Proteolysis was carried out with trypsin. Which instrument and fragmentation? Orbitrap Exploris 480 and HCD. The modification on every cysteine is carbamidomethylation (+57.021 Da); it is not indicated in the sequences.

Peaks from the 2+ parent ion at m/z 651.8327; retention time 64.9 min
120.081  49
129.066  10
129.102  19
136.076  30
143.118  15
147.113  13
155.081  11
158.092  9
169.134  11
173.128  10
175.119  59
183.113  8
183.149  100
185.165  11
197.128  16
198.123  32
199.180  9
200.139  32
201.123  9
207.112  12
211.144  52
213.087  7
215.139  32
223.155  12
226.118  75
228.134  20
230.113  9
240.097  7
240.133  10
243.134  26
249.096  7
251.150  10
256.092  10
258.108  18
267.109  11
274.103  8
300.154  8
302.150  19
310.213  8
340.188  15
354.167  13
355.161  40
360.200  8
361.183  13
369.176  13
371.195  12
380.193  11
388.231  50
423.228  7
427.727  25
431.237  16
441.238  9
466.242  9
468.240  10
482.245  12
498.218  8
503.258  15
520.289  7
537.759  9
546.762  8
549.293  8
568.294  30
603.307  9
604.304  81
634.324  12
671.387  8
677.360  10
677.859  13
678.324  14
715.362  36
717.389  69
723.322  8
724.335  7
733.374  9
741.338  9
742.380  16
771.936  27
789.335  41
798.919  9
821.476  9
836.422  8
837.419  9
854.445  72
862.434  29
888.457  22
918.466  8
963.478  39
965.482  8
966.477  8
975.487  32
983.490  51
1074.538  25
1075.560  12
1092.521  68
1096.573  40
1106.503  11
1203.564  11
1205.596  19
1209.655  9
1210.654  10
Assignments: 175.119 [y1 +R], 360.200 [y4 +AGG], 431.237 [y5 +A], 568.294 [y6 +H], 715.362 [y7 +F], 862.434 [y8 +F], 963.478 [y9 +T], 482.245 [y9 2+], 1092.521 [y10 +E], 546.762 [y10 2+], 1205.596 [y11 +I], 603.307 [y11 2+], 211.144 [b2 +PI], 340.188 [b3 +E], 441.238 [b4 +T], 158.092 [y1-NH3], 537.759 [y10-H2O 2+], 423.228 [b4-H2O], 183.149 [a2], 120.081 [imm. F]
Interpretation: PIETFFHAAGGR, confident, 99%
Mods: none | Molecular formula: C60H87N17O16 | Precursor error: -0.6 ppm | Explained intensity: 29% | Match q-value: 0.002 | Observed mass: 1301.651 Da | Order not shown by the fragments: A9-G11